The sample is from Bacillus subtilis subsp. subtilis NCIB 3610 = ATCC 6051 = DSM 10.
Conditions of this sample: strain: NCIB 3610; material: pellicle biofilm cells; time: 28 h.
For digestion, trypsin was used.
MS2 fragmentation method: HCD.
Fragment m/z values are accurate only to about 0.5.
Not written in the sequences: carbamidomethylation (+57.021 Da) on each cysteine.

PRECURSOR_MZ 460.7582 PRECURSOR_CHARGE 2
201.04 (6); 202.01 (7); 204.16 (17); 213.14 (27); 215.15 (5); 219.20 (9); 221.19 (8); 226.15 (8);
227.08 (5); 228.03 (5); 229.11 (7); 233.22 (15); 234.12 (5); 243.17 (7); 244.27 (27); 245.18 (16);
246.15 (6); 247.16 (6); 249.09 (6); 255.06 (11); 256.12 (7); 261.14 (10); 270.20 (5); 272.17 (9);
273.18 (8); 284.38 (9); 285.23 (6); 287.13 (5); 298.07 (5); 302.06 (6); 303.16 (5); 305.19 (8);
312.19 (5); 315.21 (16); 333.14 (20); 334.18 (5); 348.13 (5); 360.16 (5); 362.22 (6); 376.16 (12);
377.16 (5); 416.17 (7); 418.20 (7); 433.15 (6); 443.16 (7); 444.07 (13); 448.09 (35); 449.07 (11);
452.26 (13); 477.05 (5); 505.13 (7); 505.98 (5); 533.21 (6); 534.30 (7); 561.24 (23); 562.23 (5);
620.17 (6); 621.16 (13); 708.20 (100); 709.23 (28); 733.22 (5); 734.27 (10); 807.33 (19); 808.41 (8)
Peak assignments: 204.16 is y2 +GK, 333.14 is y3 +E, 448.09 is y4 +D, 561.24 is y5 +I, 708.20 is y6 +F, 807.33 is y7 +V, 213.14 is b2 +IV, 360.16 is b3 +F, 315.21 is y3-H2O, 449.07 is y4 isotope, 562.23 is y5 isotope, 709.23 is y6 isotope, 808.41 is y7 isotope
First choice: IVFIDEGK
Assignment confidence: 0.50
Other contenders: IVFLDEGK (prob. 0.50)
I/L variants: identical fragment masses.